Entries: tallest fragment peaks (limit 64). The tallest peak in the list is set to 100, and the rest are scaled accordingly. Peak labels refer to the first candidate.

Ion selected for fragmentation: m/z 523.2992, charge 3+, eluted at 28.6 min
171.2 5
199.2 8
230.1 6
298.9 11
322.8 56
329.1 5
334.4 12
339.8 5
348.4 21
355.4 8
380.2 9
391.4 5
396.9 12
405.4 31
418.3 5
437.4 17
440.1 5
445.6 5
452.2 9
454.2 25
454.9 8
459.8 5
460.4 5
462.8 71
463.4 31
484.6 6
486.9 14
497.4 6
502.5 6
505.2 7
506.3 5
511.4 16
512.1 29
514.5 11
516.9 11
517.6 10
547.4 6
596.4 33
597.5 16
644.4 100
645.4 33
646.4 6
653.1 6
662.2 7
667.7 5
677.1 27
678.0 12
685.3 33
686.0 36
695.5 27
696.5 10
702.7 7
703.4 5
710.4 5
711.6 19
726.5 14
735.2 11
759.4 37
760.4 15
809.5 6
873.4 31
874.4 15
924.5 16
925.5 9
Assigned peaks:
418.3  y4
547.4  y5 +E
644.4  y6 +P
322.8  y6^2+
759.4  y7 +D
380.2  y7^2+
873.4  y8 +N
437.4  y8^2+
486.9  y9^2+ +V
685.3  y12^2+ +RLQ
735.2  y13^2+ +V
199.2  b2 +VV
596.4  b5 +RLQ
298.9  b5^2+
695.5  b6 +V
348.4  b6^2+
809.5  b7 +N
405.4  b7^2+
924.5  b8 +D
462.8  b8^2+
511.4  b9^2+ +P
711.6  b13^2+
171.2  a2
454.2  b8-17^2+ or b8-18^2+
517.6  parent-18^3+
597.5  b5 iso1
645.4  y6 iso1
696.5  b6 iso1
760.4  y7 iso1
874.4  y8 iso1
925.5  b8 iso1
Hits:
- VVRLQVNDPETAVK [99%]
PTMs: none
Formula: C68H118N20O22
Calculated mass: 1566.8730 Da
Mass error: +1.8 ppm
Backbone bonds with an ion: 9 of 13
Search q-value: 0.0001
Stretches of unproven order: R3-Q5, T11-V13

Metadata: Experimental condition: run type: standard; material: synthetic tryptic peptide pool. Run on Orbitrap Fusion ETD, fragmented with CID. The fragment scans are low resolution (about ±0.5 m/z). The sample consists of synthetic peptides.